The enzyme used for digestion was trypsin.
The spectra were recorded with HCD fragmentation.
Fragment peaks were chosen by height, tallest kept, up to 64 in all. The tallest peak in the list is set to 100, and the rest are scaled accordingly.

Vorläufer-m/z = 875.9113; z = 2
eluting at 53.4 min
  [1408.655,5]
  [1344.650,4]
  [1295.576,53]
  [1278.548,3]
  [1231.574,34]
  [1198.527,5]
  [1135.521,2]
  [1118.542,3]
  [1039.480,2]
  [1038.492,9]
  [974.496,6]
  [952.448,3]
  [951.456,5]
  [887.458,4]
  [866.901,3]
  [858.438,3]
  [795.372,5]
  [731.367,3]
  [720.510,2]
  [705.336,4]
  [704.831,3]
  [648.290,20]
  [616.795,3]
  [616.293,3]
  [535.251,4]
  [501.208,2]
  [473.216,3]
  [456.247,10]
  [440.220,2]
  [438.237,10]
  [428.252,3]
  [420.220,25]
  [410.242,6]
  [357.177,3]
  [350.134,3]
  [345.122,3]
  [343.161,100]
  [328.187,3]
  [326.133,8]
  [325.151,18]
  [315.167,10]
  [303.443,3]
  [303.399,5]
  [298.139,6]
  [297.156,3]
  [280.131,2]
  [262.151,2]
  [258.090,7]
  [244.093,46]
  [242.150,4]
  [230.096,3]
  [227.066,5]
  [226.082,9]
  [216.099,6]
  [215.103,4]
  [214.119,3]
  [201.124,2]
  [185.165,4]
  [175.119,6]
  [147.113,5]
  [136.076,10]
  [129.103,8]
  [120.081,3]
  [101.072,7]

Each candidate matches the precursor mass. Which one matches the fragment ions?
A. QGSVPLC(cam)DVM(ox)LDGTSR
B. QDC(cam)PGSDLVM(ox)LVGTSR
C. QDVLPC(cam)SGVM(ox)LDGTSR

Which one? C, QDVLPC(cam)SGVM(ox)LDGTSR. The b and y ions that match come to 5 for A, 4 for B and 15 for C.

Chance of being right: 0.99
What each peak is: 175.12 = y1 +R, 262.15 = y2 +S, 420.22 = y4 +GT, 535.25 = y5 +D, 795.37 = y7 +M(ox)L, 951.46 = y9 +GV, 1038.49 = y10 +S, 1198.53 = y11 +C(cam), 1295.58 = y12 +P, 648.29 = y12^2+, 1408.66 = y13 +L, 704.83 = y13^2+, 244.09 = b2 +QD, 343.16 = b3 +V, 456.25 = b4 +L, 731.37 = y7-CH4SO, 887.46 = y9-CH4SO, 974.50 = y10-CH4SO, 1231.57 = y12-CH4SO, 1278.55 = y12-NH3, 616.29 = y12-CH4SO^2+, 226.08 = b2-H2O, 227.07 = b2-NH3, 325.15 = b3-H2O, 326.13 = b3-NH3, 438.24 = b4-H2O, 101.07 = a1, 216.10 = a2, 315.17 = a3, 428.25 = a4, 866.90 = p-H2O^2+, 215.10 = int(DV), 230.10 = int(PC(cam)-CO), 258.09 = int(PC(cam)), 328.19 = int(DVL), 345.12 = int(PC(cam)S), 616.80 = y12-CH4SO^2+ 13C, 705.34 = y13^2+ 13C